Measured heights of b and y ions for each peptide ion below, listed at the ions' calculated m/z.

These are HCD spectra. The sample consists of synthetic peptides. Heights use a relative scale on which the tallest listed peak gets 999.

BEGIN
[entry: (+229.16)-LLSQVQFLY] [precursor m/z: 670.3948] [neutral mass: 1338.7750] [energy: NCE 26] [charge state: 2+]
182.081|40 y(1)
295.165|170 y(2)
343.254|10 b(1)
442.234|40 y(3)
456.338|60 b(2)
543.370|30 b(3)
570.292|20 y(4)
671.429|509 b(4)
770.497|370 b(5)
898.556|999 b(6)
1045.624|579 b(7)
1158.708|30 b(8)
END

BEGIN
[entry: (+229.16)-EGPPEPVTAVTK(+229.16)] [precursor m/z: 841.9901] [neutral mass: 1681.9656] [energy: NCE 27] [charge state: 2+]
359.213|869 b(1)
376.276|330 y(1)
416.234|659 b(2)
472.803|40 y(7)^2
477.323|539 y(2)
513.287|230 b(3)
576.392|150 y(3)
634.377|749 y(10)^2
647.429|170 y(4)
662.887|300 y(11)^2
739.382|989 b(5)
748.477|300 y(5)
935.504|210 b(7)
944.598|999 y(7)
1036.551|50 b(8)
1107.588|110 b(9)
1170.693|180 y(9)
1206.657|150 b(10)
1267.746|240 y(10)
1307.704|60 b(11)
1324.767|300 y(11)
END

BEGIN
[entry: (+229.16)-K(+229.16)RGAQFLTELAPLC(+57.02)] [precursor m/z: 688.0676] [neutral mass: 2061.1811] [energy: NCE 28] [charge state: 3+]
179.048|240 y(1)
292.133|50 y(2)
389.185|559 y(3)
460.222|40 y(4)
630.403|10 b(7)^2
680.927|20 b(8)^2
745.448|150 b(9)^2
801.990|300 b(10)^2
837.509|999 b(11)^2
886.035|20 b(12)^2
942.577|110 b(13)^2
END

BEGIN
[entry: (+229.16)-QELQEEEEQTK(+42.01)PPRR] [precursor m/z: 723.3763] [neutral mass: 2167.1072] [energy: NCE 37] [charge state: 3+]
175.119|999 y(1)
214.640|30 y(3)^2
263.166|519 y(4)^2
331.220|40 y(2)
348.219|230 y(5)^2
358.229|370 b(1)
398.743|110 y(6)^2
428.273|130 y(3)
462.772|370 y(7)^2
487.271|829 b(2)
525.326|589 y(4)
527.294|350 y(8)^2
591.815|290 y(9)^2
600.355|849 b(3)
656.336|230 y(10)^2
695.431|100 y(5)
720.857|60 y(11)^2
728.414|769 b(4)
784.887|30 y(12)^2
796.479|120 y(6)
841.429|170 y(13)^2
857.457|539 b(5)
905.950|110 y(14)^2
924.537|80 y(7)
986.499|380 b(6)
997.505|270 b(14)^2
1053.580|60 y(8)
1115.542|280 b(7)
1244.584|200 b(8)
1372.643|50 b(9)
1473.691|50 b(10)
END

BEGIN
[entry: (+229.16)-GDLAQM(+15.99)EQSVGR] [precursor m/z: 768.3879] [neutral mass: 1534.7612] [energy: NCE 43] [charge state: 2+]
175.119|250 y(1)
232.140|130 y(2)
287.192|100 b(1)
331.209|130 y(3)
402.219|999 b(2)
418.241|90 y(4)
515.303|450 b(3)
546.299|250 y(5)
586.340|529 b(4)
675.342|140 y(6)
714.398|480 b(5)
END

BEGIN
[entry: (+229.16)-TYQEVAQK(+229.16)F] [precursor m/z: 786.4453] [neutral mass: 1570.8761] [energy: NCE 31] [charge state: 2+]
331.218|350 b(1)
494.281|220 b(2)
523.344|280 y(2)
622.340|270 b(3)
651.403|260 y(3)
703.906|999 b(8)^2
722.440|480 y(4)
751.382|599 b(4)
821.508|430 y(5)
850.451|460 b(5)
921.488|390 b(6)
950.551|400 y(6)
1049.547|310 b(7)
1078.609|330 y(7)
1241.673|480 y(8)
END

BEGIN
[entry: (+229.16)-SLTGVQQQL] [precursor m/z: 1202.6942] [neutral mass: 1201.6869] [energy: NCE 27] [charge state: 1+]
260.160|30 y(2)
317.202|100 b(1)
388.219|30 y(3)
430.286|240 b(2)
516.278|50 y(4)
531.334|400 b(3)
588.355|260 b(4)
672.367|20 y(6)
687.424|999 b(5)
773.415|100 y(7)
815.482|839 b(6)
886.499|100 y(8)
943.541|729 b(7)
1071.600|809 b(8)
END

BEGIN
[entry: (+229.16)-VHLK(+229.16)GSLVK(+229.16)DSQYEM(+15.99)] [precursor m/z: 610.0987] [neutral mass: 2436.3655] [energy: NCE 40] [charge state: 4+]
166.053|999 y(1)
233.652|30 b(2)^2
295.096|110 y(2)
312.885|60 b(4)^3
329.239|340 b(1)
331.892|50 b(5)^3
360.903|90 b(6)^3
398.597|40 b(7)^3
431.620|10 b(8)^3
458.159|50 y(3)
466.298|250 b(2)
468.823|160 b(4)^2
497.334|70 b(5)^2
540.850|160 b(6)^2
550.706|210 b(9)^3
579.382|70 b(3)
589.048|739 b(10)^3
597.392|180 b(7)^2
618.059|380 b(11)^3
646.926|80 b(8)^2
660.745|559 b(12)^3
715.100|100 b(13)^3
722.863|10 y(10)^2
758.114|50 b(14)^3
883.069|20 b(10)^2
936.639|10 b(4)
990.614|20 b(12)^2
1193.777|10 b(7)
END

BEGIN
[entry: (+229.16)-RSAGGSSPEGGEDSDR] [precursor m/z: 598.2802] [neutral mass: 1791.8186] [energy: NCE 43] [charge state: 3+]
175.119|999 y(1)
193.639|50 b(1)^2
237.155|40 b(2)^2
290.146|60 y(2)
329.695|60 b(5)^2
373.211|120 b(6)^2
377.178|629 y(3)
386.271|100 b(1)
416.727|160 b(7)^2
465.254|40 b(8)^2
473.303|30 b(2)
481.197|20 y(9)^2
492.205|180 y(4)
529.775|80 b(9)^2
544.340|30 b(3)
558.286|50 b(10)^2
586.797|70 b(11)^2
601.362|40 b(4)
621.247|50 y(5)
658.383|90 b(5)
678.269|90 y(6)
735.290|599 y(7)
745.415|110 b(6)
832.447|110 b(7)
864.333|360 y(8)
961.386|180 y(9)
END

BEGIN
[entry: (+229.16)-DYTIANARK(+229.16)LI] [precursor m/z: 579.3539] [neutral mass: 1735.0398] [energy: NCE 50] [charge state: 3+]
132.102|34 y(1)
245.186|34 y(2)
345.197|999 b(1)
507.835|34 y(7)^2
508.260|491 b(2)
567.809|34 b(8)^2
602.444|135 y(3)
609.308|745 b(3)
696.432|34 y(10)^2
722.392|220 b(4)
793.429|119 b(5)
907.472|68 b(6)
978.509|34 b(7)
1014.662|34 y(7)
1134.610|17 b(8)
END

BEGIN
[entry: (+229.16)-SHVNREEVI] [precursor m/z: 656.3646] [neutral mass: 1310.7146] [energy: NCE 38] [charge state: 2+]
132.102|43 y(1)
231.170|87 y(2)
317.202|282 b(1)
334.190|87 b(4)^2
412.240|217 b(5)^2
454.261|413 b(2)
476.762|239 b(6)^2
541.283|999 b(7)^2
553.330|239 b(3)
590.817|282 b(8)^2
645.357|65 y(5)
667.372|130 b(4)
759.400|174 y(6)
858.468|152 y(7)
995.527|195 y(8)
END

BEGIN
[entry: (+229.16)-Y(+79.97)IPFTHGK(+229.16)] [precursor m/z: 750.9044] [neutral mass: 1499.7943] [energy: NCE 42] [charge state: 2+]
336.206|20 y(4)^2
376.276|210 y(1)
433.297|519 y(2)
458.266|40 y(6)^2
473.200|999 b(1)
570.356|280 y(3)
586.284|320 b(2)
671.404|190 y(4)
683.337|20 b(3)
818.472|50 y(5)
830.405|80 b(4)
915.525|370 y(6)
931.453|20 b(5)
1028.609|50 y(7)
1068.512|20 b(6)
END

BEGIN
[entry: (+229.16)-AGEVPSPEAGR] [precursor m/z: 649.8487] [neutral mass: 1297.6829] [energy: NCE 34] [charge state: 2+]
175.119|220 y(1)
232.140|40 y(2)
301.207|220 b(1)
303.178|529 y(3)
358.229|80 b(2)
487.271|669 b(3)
529.273|140 y(5)
586.340|999 b(4)
616.305|40 y(6)
683.393|40 b(5)
713.358|589 y(7)
770.425|400 b(6)
812.426|290 y(8)
941.469|60 y(9)
996.520|220 b(8)
998.490|250 y(10)
1067.557|50 b(9)
1124.578|90 b(10)
END